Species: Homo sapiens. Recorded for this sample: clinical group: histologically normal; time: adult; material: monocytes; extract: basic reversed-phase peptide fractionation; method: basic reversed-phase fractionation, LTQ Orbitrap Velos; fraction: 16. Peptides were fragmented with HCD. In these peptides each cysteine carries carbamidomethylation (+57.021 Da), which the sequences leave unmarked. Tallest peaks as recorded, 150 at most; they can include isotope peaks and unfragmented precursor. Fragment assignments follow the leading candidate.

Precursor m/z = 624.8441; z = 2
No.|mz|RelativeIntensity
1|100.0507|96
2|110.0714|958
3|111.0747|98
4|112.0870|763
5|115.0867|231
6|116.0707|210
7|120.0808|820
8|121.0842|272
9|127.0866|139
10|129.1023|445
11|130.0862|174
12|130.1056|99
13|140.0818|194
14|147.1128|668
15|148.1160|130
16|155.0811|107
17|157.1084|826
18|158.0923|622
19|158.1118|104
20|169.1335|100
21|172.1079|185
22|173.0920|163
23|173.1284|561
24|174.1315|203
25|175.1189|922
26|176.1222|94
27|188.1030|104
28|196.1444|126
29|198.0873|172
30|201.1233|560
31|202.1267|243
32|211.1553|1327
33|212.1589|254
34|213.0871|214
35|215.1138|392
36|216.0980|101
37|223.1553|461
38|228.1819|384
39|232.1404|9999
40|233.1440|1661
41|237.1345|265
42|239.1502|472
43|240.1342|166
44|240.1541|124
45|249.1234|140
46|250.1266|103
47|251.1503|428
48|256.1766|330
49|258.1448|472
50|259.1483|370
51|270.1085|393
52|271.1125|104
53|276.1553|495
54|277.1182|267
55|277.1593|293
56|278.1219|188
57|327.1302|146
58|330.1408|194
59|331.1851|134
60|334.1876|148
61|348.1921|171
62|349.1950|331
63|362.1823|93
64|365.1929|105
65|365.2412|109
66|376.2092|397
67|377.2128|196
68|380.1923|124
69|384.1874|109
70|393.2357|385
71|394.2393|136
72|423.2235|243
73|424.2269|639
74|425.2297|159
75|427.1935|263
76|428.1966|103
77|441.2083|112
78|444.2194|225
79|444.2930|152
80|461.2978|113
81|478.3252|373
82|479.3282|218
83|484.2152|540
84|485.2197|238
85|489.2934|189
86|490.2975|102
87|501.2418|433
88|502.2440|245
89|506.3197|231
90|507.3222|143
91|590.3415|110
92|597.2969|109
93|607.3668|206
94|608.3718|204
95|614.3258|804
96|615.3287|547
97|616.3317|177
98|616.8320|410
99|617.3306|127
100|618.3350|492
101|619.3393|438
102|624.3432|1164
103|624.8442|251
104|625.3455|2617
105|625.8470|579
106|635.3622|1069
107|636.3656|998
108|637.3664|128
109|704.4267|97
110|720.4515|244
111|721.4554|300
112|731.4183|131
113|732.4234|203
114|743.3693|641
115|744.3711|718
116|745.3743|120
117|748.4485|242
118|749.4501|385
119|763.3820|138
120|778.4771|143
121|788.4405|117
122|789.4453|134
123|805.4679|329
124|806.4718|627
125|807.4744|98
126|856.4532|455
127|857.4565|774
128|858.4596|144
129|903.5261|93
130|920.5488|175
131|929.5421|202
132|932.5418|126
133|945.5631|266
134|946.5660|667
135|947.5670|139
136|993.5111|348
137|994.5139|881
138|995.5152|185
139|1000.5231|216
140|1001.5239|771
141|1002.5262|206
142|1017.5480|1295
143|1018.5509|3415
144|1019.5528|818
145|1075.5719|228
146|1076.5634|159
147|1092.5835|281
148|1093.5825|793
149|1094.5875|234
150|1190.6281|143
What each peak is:
- y1, 175.12
- y2, 232.14
- y4, 444.22
- y5, 501.24
- y6, 614.33
- y7, 743.37
- y8, 856.45
- y9, 993.51
- y10, 1092.58
- b2, 256.18
- b3, 393.24
- b4, 506.32
- b5, 635.36
- b6, 748.45
- b7, 805.47
- b9, 1017.55
- y1-H2O, 157.11
- y1-NH3, 158.09
- y2-NH3, 215.11
- y3-NH3, 330.14
- y4-NH3, 427.19
- y5-NH3, 484.22
- y6-NH3, 597.30
- b2-NH3, 239.15
- b3-NH3, 376.21
- b4-NH3, 489.29
- b5-NH3, 618.34
- b6-NH3, 731.42
- b7-NH3, 788.44
- b9-NH3, 1000.52
- a2, 228.18
- a3, 365.24
- a4, 478.33
- a5, 607.37
- a6, 720.45
- precursor(2+), 624.84
- GP-CO internal, 127.09
- GP internal, 155.08
- PD internal, 213.09
- HI-CO internal, 223.16
- VH internal, 237.13
- HI internal, 251.15
- GPD internal, 270.11
- GPDG internal, 327.13
- HIE-H2O internal, 362.18
- HIE internal, 380.19
- H immonium, 110.07
- R-NH3 immonium, 112.09
- H immonium M+1, 111.07
- y1-H2O M+1, 158.11
- y1 M+1, 176.12
- y2 M+1, 233.14
- b2-NH3 M+1, 240.15
- GPD internal M+1, 271.11
- b3-NH3 M+1, 377.21
- b3 M+1, 394.24
- y4-NH3 M+1, 428.20
- a4 M+1, 479.33
- y5-NH3 M+1, 485.22
- b4-NH3 M+1, 490.30
- y5 M+1, 502.24
- b4 M+1, 507.32
- y6 M+1, 615.33
- y6 M+2, 616.33
- y6 M+3, 617.33
First choice: RVHIEIGPDGR
Conf.: 99%
Close rivals: none in contention
PTMs: none; Matched intensity: 50%; Precursor neutral mass: 1247.674 Da; Residues whose order the peaks leave open: P8-D9